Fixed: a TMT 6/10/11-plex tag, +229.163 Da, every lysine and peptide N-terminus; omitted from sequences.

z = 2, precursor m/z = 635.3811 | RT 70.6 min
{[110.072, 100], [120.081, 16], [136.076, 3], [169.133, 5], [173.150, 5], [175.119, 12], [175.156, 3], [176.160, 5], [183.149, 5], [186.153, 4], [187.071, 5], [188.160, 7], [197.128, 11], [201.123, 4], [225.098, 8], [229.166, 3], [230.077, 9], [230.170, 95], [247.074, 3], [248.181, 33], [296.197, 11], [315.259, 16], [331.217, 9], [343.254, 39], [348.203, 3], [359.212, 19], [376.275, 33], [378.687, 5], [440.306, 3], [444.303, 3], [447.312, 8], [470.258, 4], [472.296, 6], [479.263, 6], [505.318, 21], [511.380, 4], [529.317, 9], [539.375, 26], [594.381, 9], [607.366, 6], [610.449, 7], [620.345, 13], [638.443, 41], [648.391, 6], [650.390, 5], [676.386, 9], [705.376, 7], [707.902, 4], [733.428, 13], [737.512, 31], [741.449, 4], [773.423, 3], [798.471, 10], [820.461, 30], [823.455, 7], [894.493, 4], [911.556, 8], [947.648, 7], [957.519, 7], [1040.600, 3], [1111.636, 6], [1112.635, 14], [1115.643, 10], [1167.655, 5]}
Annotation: F immonium = 120.08, intact tag = 230.17, a1 = 331.22, b1 = 359.21, y1 = 376.28, a2 = 444.30, y2 = 447.31, b2 = 472.30, b3 = 529.32, y3 = 594.38, a4 = 648.39, b4 = 676.39, y4 = 741.45, y5 = 798.47, b5 = 823.46, b6 = 894.49, y6 = 911.56
Possible peptides:
1) ELGFFAK, 0.99
Modified residues: only the fixed ones
Precursor mass error: -4.6 ppm
Bonds covered: 6 of 6
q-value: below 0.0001
Organism: Equus caballus
Precursor neutral mass: 1268.748 Da
Order taken from the database: none
Probable co-eluting peptide: LPVVVPLHSLDEK (3+, m/z 635.39): b2 = 440.31, y2 = 505.32, b3 = 539.38, y3 = 620.35, b4 = 638.44, y4 = 733.43, b5 = 737.51, y5 = 820.46, b7 = 947.65, y6 = 957.52, y8 = 1167.66

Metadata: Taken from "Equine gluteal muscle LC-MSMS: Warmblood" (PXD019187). The sample originates from Equus caballus. Snap-frozen gluteal muscle in RIPA buffer; FASP trypsin digest; C18 desalting; TMT10 labelling, pooled; OFFGEL fractionation into 12 fractions; EASY-nLC 1200 C18 nano-LC; Q Exactive HF-X, top 20 HCD. Experimental condition: strain: Warmblood; material: gluteus medius muscle; mixed groups: myofibrillar myopathy and control horses in one TMT10 set; extract: RIPA buffer protein extract, tryptic peptides. Digestion: trypsin.